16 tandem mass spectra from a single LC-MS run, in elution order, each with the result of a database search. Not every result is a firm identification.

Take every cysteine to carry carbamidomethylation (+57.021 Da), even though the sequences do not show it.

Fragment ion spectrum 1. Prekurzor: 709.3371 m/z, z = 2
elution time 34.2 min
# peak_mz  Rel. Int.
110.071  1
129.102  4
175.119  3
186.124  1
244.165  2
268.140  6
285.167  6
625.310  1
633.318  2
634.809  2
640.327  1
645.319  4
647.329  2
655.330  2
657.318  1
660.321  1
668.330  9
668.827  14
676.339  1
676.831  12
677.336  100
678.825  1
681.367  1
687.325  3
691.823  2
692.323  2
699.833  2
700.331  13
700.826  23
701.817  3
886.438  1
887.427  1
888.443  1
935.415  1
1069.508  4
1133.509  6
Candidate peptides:
- QRPTPEQMM[Oxidation]QR	low, 45%
- QRPTPEQM[Oxidation]MQR	low, 45%
The fragments leave the site open.
What each peak is for the first candidate:
- 175.119: y1
- 268.140: b2-17
- 285.167: b2
- 645.319: y5-64
- 677.336: prec-64^2
- 700.331: prec-18^2
- 700.826: prec-17^2
- 935.415: y7
- 1069.508: y9-64
- 1133.509: y9

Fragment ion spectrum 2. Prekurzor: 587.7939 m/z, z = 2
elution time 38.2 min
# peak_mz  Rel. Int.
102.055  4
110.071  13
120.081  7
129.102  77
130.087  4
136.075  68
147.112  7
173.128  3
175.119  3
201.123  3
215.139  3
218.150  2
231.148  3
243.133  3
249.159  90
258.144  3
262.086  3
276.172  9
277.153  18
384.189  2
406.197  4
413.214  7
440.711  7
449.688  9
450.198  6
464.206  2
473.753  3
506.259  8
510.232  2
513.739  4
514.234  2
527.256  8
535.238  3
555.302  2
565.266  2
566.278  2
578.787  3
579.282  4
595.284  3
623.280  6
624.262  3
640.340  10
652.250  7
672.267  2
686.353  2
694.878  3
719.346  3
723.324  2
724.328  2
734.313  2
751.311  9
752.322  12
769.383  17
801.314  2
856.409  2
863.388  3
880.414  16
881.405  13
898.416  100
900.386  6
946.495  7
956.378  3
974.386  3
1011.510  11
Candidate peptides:
- YIEELNHEK	fairly high, 90%
Calculated mass: 1173.5666 Da
What each peak is:
- 102.055: immonium E
- 110.071: immonium H
- 129.102: y1-18
- 130.087: y1-17
- 136.075: immonium Y
- 147.112: y1
- 215.139: internal-IE-28
- 243.133: internal-IE
- 249.159: a2
- 258.144: y2-18
- 277.153: b2
- 406.197: b3
- 413.214: y3
- 440.711: y7-18^2
- 506.259: y8^2
- 510.232: y4-17
- 527.256: y4
- 535.238: b4
- 578.787: prec-18^2
- 640.340: y5
- 769.383: y6
- 880.414: y7-18
- 881.405: b7-18
- 1011.510: y8

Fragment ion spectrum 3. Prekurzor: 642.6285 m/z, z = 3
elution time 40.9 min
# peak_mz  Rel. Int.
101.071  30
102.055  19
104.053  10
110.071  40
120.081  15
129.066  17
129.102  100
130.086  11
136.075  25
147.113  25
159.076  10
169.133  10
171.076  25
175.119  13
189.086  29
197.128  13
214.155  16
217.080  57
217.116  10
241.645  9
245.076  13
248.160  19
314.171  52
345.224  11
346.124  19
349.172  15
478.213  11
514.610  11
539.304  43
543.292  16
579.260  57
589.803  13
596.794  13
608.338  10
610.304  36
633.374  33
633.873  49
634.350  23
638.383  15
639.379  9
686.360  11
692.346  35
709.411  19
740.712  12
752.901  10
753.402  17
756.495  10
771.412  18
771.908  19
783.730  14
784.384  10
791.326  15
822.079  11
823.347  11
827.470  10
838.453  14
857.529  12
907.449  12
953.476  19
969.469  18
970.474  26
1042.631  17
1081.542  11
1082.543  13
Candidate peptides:
- FKNVDGSEDNQITESDK	fairly high, 90%
Calculated mass: 1924.8650 Da
What each peak is:
- 101.071: immonium Q
- 102.055: immonium E
- 120.081: immonium F
- 129.102: y1-18
- 130.086: y1-17
- 147.113: y1
- 349.172: y3
- 478.213: y4
- 579.260: y5
- 692.346: y6
Probable co-eluting peptide: TDEYSQAHKPVVQQDEAVGHAVR (4+, m/z 641.82): y1 175.119, b2 217.080, y3 345.224, b3 346.124, y5 539.304, y7 709.411, y8 838.453, y9 953.476, y10 1081.542

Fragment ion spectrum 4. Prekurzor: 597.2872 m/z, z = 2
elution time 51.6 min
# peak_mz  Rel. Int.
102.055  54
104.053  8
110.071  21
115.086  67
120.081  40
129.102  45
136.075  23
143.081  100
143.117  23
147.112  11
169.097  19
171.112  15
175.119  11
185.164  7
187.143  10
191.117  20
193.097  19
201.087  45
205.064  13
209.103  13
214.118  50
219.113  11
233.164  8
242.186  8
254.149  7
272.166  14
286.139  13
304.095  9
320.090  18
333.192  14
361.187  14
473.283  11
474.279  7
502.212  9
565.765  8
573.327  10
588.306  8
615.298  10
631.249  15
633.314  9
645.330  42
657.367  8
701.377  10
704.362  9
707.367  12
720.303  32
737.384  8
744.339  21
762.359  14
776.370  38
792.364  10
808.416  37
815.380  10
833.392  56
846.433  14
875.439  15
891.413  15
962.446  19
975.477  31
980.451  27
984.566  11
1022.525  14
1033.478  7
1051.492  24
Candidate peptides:
- AAAFIKEDEEA	low, 50%
- AAAFLKEDEEA	low, 50%
The sequence fits with Ile and with Leu.
What each peak is for the first candidate:
- 102.055: immonium E
- 115.086: a2
- 120.081: immonium F
- 143.081: b2
- 191.117: internal-AF-28
- 201.087: y2-18
- 214.118: b3
- 219.113: internal-AF
- 242.186: internal-IK
- 333.192: a4
- 361.187: b4
- 502.212: internal-KEDE
- 720.303: y6
- 815.380: y7-18
- 833.392: y7
- 846.433: b8
- 962.446: y8-18
- 975.477: b9
- 980.451: y8
- 1033.478: y9-18
- 1051.492: y9
Probable co-eluting peptide: M[Oxidation]GDVMGDLQGR (2+, m/z 597.76): y1 175.119, b2 205.064, b3 320.090, y4 473.283, y5 588.306, y6 645.330, y7 776.370, y8 875.439

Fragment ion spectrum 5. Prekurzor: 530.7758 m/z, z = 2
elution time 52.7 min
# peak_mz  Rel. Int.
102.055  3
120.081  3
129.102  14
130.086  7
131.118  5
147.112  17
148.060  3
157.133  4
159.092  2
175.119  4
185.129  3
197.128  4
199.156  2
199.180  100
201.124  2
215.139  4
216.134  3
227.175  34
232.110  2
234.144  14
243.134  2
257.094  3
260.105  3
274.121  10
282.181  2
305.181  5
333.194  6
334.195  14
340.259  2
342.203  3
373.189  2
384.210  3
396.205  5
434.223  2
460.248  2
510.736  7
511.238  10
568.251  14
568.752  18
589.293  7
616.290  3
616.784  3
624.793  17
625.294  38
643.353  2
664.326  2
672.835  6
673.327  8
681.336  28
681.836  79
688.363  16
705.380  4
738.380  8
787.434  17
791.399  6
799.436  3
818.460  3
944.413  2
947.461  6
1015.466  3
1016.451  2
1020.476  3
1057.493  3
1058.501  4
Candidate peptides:
- ICVVEVEGR	fairly high, 90%
Calculated mass: 1059.5383 Da
What each peak is:
- 102.055: immonium E
- 175.119: y1
- 274.121: b2
- 373.189: b3
- 460.248: y4
- 589.293: y5
- 688.363: y6
- 787.434: y7
- 947.461: y8
Probable co-eluting peptide: LILLDNDSRNEASK (3+, m/z 529.95): y1 147.112, b2 227.175, y2 234.144, y3 305.181, b3 340.259, y4 434.223, y7 791.399

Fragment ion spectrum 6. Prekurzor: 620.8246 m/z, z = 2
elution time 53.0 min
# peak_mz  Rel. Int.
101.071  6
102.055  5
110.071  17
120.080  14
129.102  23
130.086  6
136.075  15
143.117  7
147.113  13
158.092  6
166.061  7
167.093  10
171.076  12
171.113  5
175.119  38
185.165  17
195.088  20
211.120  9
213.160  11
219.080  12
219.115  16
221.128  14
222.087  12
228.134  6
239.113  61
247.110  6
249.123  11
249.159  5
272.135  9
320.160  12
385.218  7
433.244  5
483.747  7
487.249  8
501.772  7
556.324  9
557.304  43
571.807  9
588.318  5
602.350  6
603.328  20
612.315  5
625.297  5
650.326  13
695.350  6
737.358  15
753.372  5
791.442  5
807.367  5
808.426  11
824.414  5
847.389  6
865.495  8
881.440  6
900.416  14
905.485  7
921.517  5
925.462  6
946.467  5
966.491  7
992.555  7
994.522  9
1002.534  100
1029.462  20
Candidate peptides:
- THPNIEIFNR	fairly high, 90%
Calculated mass: 1239.6360 Da
What each peak is:
- 102.055: immonium E
- 110.071: immonium H
- 120.080: immonium F
- 158.092: y1-17
- 175.119: y1
- 211.120: a2
- 239.113: b2
- 272.135: y2-17
- 501.772: y8^2
- 612.315: prec-17^2
- 791.442: y6
- 905.485: y7
- 1002.534: y8
Probable co-eluting peptide: TFAIIAHPDAGK (2+, m/z 620.84): y1 147.113, b2 249.123, b3 320.160, b4 433.244, y5 487.249, y7 695.350, y8 808.426, y9 921.517, y10 992.555

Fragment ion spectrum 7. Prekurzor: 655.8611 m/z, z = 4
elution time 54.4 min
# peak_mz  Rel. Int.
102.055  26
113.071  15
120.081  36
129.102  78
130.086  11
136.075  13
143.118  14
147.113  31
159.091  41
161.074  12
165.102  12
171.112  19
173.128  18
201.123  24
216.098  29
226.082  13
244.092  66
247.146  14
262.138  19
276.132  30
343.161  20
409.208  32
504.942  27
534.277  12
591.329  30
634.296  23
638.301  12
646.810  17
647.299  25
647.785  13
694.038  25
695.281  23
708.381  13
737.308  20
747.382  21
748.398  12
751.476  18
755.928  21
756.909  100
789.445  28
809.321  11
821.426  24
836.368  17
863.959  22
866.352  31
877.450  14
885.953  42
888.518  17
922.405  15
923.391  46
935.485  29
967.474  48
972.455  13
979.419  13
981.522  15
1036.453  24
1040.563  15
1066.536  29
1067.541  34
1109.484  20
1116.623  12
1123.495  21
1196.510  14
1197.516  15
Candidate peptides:
- LGVAVTPLVEEPGDTQRPVDKSGKK	fairly high, 90%
Calculated mass: 2619.4232 Da
What each peak is:
- 102.055: immonium E
- 129.102: y1-18
- 130.086: y1-17
- 143.118: a2
- 147.113: y1
- 171.112: b2
- 504.942: y14^3
- 694.038: y19^3
- 708.381: y13^2
- 748.398: y14-17^2
- 751.476: b8
- 756.909: y14^2
- 821.426: y15^2
- 885.953: y16^2
- 935.485: y17^2
- 1040.563: y19^2
Probable co-eluting peptide: LKDTPTPVEVVTANDIKK (3+, m/z 656.70): y7 789.445, y8 888.518, b9 981.522, y10 1116.623

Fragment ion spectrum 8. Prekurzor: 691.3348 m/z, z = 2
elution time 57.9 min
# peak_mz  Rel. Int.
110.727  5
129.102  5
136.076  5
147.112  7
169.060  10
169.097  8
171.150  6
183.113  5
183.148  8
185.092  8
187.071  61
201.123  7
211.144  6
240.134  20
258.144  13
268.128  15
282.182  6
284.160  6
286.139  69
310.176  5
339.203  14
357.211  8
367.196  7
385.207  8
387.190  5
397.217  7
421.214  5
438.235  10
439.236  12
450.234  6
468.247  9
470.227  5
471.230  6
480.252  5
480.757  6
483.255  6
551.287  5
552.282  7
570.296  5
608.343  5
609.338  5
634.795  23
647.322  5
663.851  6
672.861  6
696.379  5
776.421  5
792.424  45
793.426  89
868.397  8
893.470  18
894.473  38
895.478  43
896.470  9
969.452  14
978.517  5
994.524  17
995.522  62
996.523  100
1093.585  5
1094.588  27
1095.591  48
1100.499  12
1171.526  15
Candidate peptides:
- LPAMTGSDYEAVK	fairly high, 90%
Calculated mass: 1380.6595 Da | From protein: RagB/SusD family nutrient uptake outer membrane protein (DWX27_02180, A0A3E4KPR3) | Position in protein: 432-444 | Protein's organism: Bacteroides intestinalis
What each peak is:
- 129.102: y1-18
- 136.076: immonium Y
- 147.112: y1
- 183.148: a2
- 211.144: b2
- 282.182: b3
- 634.795: y12^2
- 868.397: y8
- 969.452: y9
- 1100.499: y10
- 1171.526: y11
Probable co-eluting peptide: EGVVTTPSGLQYK (2+, m/z 689.86): b2 187.071, b3 286.139, y2 310.176, b4 385.207, y3 438.235, y5 608.343, y7 792.424, y8 893.470, y9 994.524, y10 1093.585

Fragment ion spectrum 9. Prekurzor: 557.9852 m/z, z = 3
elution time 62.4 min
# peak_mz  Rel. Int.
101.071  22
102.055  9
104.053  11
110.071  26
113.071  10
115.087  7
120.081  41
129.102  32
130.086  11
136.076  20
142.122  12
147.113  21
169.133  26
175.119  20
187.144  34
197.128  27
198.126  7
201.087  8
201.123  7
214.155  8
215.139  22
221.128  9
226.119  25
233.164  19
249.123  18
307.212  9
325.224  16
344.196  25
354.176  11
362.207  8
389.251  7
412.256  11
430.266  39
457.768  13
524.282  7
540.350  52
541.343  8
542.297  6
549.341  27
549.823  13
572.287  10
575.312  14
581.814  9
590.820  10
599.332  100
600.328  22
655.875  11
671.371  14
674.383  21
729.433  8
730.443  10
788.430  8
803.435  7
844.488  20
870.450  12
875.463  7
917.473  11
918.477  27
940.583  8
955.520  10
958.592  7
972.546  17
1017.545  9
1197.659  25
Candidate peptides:
- ITFIPQQGIVADNKK	high, 99%
Calculated mass: 1670.9356 Da
What each peak is:
- 101.071: immonium Q
- 120.081: immonium F
- 129.102: y1-18
- 130.086: y1-17
- 147.113: y1
- 187.144: a2
- 197.128: b2-18
- 215.139: b2
- 344.196: b3-18
- 354.176: internal-PQQ
- 362.207: b3
- 389.251: y3
- 524.282: internal-PQQGI
- 542.297: y10-17^2
- 575.312: y5
- 590.820: y11-17^2
- 599.332: y11^2
- 655.875: y12^2
- 674.383: y6
- 844.488: y8
- 955.520: y9-17
- 972.546: y9
- 1197.659: y11

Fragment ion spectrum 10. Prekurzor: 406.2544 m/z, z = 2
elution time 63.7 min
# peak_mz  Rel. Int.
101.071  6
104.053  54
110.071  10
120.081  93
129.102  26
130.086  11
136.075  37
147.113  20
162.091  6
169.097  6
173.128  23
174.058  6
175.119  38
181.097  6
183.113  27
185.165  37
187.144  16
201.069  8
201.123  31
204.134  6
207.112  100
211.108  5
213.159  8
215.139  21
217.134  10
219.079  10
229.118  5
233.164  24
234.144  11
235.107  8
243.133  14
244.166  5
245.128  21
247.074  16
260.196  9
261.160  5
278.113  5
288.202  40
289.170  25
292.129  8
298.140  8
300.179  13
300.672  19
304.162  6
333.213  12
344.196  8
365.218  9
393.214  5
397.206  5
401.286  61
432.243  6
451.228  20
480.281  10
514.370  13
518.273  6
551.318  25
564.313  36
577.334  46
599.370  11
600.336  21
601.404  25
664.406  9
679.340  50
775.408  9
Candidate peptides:
- [Gln->pyro-Glu]-QVSLIIR	low, 50%
- [Gln->pyro-Glu]-QVSILLR	low, 50%
The sequence fits with Ile and with Leu.
What each peak is for the first candidate:
- 101.071: immonium Q
- 175.119: y1
- 183.113: a2
- 211.108: b2
- 288.202: y2
- 298.140: b3
- 393.214: b4-18
- 401.286: y3
- 514.370: y4
- 601.404: y5

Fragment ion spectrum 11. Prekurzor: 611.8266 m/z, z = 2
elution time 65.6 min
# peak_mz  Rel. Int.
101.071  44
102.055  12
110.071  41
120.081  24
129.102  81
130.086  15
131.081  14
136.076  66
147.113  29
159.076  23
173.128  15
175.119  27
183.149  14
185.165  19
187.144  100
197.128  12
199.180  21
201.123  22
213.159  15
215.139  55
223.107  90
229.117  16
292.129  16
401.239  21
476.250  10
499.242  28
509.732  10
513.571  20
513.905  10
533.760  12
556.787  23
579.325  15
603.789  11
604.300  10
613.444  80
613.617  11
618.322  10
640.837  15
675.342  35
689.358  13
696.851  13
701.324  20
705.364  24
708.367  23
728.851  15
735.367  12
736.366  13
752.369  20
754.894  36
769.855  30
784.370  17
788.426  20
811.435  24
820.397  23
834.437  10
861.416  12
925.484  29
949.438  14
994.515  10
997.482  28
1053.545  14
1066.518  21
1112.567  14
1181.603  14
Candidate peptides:
- EVIFEGIYPR	low, 60%
What each peak is:
- 102.055: a1
- 120.081: immonium F
- 136.076: immonium Y
- 175.119: y1
- 201.123: a2
- 229.117: b2
- 618.322: b5
- 675.342: b6
- 788.426: b7

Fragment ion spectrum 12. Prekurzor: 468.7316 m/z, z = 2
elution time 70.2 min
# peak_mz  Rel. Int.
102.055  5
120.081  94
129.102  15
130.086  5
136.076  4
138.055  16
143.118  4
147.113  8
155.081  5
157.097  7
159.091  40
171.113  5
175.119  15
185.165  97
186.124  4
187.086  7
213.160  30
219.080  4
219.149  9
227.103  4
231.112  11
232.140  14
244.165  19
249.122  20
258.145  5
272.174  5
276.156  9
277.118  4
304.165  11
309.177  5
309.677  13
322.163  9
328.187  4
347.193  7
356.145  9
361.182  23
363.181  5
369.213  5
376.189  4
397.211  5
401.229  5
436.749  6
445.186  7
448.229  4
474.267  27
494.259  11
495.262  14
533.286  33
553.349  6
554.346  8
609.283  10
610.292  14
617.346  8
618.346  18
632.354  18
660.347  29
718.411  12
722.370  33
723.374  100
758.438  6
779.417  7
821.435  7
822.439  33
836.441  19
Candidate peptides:
- EFWLEGR	high, 98%
Calculated mass: 935.4501 Da
What each peak is:
- 102.055: a1
- 120.081: immonium F
- 159.091: immonium W
- 175.119: y1
- 232.140: y2
- 249.122: a2
- 277.118: b2
- 322.163: y5-17^2
- 361.182: y3
- 445.186: b3-18
- 474.267: y4
- 660.347: y5
Probable co-eluting peptide: LVLDFAEK (2+, m/z 467.77): y1 147.113, b2 213.160, y2 276.156, y3 347.193, y4 494.259, y5 609.283, y6 722.370, y7 821.435

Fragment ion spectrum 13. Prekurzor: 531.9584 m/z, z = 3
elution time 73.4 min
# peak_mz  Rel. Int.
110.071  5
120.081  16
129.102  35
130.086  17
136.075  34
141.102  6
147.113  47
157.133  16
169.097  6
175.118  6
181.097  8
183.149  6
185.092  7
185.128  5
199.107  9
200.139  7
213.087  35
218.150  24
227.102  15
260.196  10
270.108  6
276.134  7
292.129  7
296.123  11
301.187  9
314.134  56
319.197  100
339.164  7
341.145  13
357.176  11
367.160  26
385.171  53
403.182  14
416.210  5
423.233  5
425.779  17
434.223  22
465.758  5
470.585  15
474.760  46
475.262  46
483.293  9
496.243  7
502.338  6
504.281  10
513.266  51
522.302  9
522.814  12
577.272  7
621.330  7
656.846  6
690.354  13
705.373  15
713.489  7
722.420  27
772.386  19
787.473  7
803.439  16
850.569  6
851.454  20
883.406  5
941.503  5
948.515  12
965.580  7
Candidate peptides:
- ALPADGKEYFLTLR	fairly high, 90%
Calculated mass: 1592.8562 Da
What each peak is:
- 120.081: immonium F
- 136.075: immonium Y
- 157.133: a2
- 175.118: y1
- 185.128: b2
- 470.585: y12^3
- 502.338: y4
- 621.330: y10^2
- 656.846: y11^2
- 705.373: y12^2
- 941.503: y7
Probable co-eluting peptide: IPESIVTFR (2+, m/z 531.30): y3 423.233, y4 522.302, y6 722.420, y8 948.515

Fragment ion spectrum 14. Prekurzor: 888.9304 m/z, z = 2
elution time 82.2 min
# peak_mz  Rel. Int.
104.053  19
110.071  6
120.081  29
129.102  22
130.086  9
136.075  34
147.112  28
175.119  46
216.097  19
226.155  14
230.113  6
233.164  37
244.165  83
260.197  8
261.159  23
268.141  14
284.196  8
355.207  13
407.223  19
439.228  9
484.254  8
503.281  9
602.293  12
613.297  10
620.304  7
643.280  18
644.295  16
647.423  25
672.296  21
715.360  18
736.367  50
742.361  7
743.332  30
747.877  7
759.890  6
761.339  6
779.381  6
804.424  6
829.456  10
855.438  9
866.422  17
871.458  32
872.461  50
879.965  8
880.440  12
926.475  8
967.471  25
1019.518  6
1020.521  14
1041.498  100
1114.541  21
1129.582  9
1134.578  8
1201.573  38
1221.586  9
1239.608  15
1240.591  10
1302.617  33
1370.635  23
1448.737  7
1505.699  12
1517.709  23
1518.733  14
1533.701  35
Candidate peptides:
- [Gln->pyro-Glu]-QRPYDVIADPTMYPK	high, 99%
Calculated mass: 1775.8553 Da | From protein: Na(+)-translocating NADH-quinone reductase subunit A (nqrA, A0A139L7E0) | Position in protein: 134-148 | Protein's organism: Bacteroides intestinalis
What each peak is:
- 104.053: immonium M
- 129.102: y1-18
- 130.086: y1-17
- 136.075: immonium Y
- 147.112: y1
- 226.155: y2-18
- 244.165: y2
- 268.141: b2
- 284.196: internal-VIA
- 407.223: y3
- 620.304: b11^2
- 643.280: b5
- 736.367: y6
- 742.361: b6
- 855.438: b7
- 926.475: b8
- 1041.498: b9
- 1134.578: y10
- 1221.586: b11-18
- 1239.608: b11
- 1370.635: b12
- 1505.699: a13
- 1533.701: b13
Probable co-eluting peptide: FLSQTSFTSQEDFIK (2+, m/z 889.43): y2 260.197, b2 261.159, y7 866.422, y8 967.471, y9 1114.541, y10 1201.573, y11 1302.617, y13 1517.709

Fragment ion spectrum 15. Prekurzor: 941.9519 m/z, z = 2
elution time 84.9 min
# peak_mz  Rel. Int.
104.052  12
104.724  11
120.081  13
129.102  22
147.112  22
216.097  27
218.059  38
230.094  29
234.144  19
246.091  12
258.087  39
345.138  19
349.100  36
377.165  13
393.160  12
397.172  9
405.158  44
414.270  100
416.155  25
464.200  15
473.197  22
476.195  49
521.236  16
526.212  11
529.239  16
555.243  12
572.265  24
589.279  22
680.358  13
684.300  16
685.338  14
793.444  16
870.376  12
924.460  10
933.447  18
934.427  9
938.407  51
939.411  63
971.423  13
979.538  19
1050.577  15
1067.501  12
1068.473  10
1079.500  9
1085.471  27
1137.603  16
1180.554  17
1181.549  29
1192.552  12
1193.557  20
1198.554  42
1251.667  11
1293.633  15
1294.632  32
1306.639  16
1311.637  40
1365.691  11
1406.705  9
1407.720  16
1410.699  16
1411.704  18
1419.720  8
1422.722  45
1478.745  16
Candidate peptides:
- TNEQVILNTWYGGEMK	high, 99%
Calculated mass: 1881.8931 Da | From protein: Phosphoenolpyruvate carboxykinase (ATP) (pckA, A0A6N2V4I3) | Position in protein: 191-206 | Protein's organism: Bacteroides intestinalis
What each peak is:
- 104.052: immonium M
- 129.102: y1-18
- 147.112: y1
- 216.097: b2
- 345.138: b3
- 473.197: b4
- 521.236: y5
- 555.243: b5-17
- 572.265: b5
- 684.300: y6
- 685.338: b6
- 870.376: y7
- 933.447: prec-17^2
- 971.423: y8
- 1085.471: y9
- 1180.554: y10-18
- 1198.554: y10
- 1293.633: y11-18
- 1311.637: y11
- 1410.699: y12
- 1411.704: y12+i
Probable co-eluting peptide: GCMIGNNSASVLADAYLK (2+, m/z 942.45): b2 218.059, b3 349.100, y6 680.358, y7 793.444, y9 979.538, y10 1050.577, y13 1365.691, y14 1422.722

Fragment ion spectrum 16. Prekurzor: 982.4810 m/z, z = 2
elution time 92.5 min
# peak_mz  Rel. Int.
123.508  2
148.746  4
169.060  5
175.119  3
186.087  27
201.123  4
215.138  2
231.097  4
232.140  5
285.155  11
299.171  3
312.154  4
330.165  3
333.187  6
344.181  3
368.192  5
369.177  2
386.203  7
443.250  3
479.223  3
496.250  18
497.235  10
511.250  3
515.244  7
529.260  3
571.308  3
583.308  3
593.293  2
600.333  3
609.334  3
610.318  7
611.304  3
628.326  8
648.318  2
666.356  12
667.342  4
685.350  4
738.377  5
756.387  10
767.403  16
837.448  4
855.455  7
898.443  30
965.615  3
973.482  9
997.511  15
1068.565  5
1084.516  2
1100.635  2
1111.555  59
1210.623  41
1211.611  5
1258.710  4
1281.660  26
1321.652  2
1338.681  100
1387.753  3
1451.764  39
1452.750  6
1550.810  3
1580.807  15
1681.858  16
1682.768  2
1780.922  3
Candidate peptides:
- ELTDYLQQPLDGLSDEK	low, 60%
- PM[Oxidation]RANQYSLGGYYTGIR at M+1	very low, 5%
Different peptides fit this precursor.
What each peak is for the first candidate:
- 215.138: a2
- 344.181: b3
- 648.318: y6
- 973.482: y9
- 1084.516: y10-17
- 1211.611: y11-18

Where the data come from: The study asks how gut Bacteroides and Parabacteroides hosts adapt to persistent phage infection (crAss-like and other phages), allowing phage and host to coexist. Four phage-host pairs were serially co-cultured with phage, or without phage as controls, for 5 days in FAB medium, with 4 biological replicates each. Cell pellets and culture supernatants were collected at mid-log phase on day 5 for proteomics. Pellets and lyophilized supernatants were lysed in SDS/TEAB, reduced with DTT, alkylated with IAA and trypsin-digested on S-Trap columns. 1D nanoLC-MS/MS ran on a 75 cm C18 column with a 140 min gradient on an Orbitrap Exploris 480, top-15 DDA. For digestion, trypsin was used. The spectra come from Orbitrap Exploris 480, and fragmentation was by HCD.